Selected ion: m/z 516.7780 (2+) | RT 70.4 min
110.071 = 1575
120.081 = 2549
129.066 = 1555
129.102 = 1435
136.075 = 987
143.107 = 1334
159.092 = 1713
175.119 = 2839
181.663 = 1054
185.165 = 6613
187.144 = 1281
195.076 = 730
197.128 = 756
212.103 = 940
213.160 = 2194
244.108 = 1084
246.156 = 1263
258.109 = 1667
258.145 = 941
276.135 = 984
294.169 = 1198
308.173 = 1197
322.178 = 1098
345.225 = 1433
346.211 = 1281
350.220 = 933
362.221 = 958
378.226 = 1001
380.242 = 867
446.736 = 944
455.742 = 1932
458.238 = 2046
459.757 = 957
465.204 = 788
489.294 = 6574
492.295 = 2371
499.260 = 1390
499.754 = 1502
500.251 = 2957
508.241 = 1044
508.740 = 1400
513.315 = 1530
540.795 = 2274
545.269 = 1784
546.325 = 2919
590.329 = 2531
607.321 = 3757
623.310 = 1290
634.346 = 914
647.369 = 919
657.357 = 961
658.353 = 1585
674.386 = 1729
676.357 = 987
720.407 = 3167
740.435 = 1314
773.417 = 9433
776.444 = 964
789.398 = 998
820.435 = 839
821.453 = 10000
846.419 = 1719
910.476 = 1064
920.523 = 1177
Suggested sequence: NPTLDFVAR, near certain
Mods: none; Calculated monoisotopic mass: 1031.5400 Da; Matched intensity: 25%; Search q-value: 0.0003; Protein match: Conserved hypothetical membrane protein (Rv1565c, O06625); Location: 663-671; Protein's organism: Mycobacterium tuberculosis; Precursor neutral mass: 1031.541 Da; Order not shown by the fragments: none
Fragment ions: 120.081 [imm F]; 175.119 [y1]; 195.076 [b2-NH3]; 212.103 [b2]; 246.156 [y2]; 345.225 [y3]; 459.757 [y8++]; 492.295 [y4]; 607.321 [y5]; 720.407 [y6]; 821.453 [y7]
Probably mixed in: WGMLSPEGR [z=2] - 244.108 [b2]; 458.238 [y4]; 545.269 [y5]; 658.353 [y6]; 789.398 [y7]; 846.419 [y8]

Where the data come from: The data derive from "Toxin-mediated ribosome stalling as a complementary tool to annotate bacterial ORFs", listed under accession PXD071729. The sample was prepared from Mycobacterium tuberculosis H37Rv. Proteolysis: trypsin. Mass spectrometer used: Orbitrap Eclipse.